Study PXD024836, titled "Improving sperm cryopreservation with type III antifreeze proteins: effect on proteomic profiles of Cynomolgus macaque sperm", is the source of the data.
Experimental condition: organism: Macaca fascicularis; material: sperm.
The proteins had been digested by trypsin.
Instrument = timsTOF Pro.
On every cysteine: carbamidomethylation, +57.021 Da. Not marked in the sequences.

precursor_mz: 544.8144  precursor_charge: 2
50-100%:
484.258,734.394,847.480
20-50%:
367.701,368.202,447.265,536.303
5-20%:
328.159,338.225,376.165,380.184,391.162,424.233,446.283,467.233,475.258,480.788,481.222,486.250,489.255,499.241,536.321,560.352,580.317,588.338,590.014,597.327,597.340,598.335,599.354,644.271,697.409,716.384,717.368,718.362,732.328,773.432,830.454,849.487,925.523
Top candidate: QILHIHTAR [99%]
Elemental formula: C48H81N17O12 | Error: -9.9 ppm | Share of listed intensity explained: 60% | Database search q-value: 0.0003 | Stretches of unproven order: H6-R9
Fragment matches:
367.701 → y(6)^2
467.233 → y(4)-NH3
475.258 → b(4)-NH3
480.788 → y(8)^2
484.258 → y(4)
489.255 → int(HIHT)
536.303 → prec-NH3^2
580.317 → y(5)-NH3
588.338 → b(5)-NH3
597.340 → y(5)
716.384 → y(6)-H2O
717.368 → y(6)-NH3
734.394 → y(6)
830.454 → y(7)-NH3
847.480 → y(7)